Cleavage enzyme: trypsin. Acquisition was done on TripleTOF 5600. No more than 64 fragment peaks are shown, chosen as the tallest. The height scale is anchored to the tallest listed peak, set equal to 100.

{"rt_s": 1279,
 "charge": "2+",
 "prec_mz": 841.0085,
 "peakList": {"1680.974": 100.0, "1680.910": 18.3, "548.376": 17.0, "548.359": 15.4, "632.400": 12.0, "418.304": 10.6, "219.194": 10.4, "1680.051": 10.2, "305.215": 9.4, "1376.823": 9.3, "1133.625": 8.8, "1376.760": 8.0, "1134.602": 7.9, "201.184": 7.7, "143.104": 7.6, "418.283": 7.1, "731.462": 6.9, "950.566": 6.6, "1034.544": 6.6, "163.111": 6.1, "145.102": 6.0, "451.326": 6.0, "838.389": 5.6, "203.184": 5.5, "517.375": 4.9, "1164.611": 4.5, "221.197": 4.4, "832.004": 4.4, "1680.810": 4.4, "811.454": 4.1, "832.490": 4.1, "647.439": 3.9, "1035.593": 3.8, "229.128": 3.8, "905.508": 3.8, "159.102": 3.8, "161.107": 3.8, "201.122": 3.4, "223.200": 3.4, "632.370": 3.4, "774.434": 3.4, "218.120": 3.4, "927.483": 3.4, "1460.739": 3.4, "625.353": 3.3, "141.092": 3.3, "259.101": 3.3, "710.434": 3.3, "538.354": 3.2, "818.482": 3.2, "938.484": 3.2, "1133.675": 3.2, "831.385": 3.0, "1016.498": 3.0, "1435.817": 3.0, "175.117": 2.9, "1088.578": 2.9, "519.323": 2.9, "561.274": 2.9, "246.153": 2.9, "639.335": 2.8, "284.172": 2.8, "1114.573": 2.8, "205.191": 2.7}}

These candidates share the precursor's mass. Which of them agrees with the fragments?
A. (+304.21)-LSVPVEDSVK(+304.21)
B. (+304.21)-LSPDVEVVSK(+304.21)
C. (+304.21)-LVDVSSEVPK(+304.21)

C. Match counts for b and y ions: 3 for A, 4 for B and 11 for C.

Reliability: 99%
Peak annotations:
m/z 451.326: y1
m/z 548.376: y2
m/z 647.439: y3
m/z 950.566: y6
m/z 632.370: y9^2
m/z 418.304: b1
m/z 517.375: b2
m/z 632.400: b3
m/z 731.462: b4
m/z 818.482: b5
m/z 905.508: b6
m/z 1133.625: b8
m/z 832.004: precursor-H2O^2
m/z 832.490: precursor-NH3^2
m/z 305.215: tag ion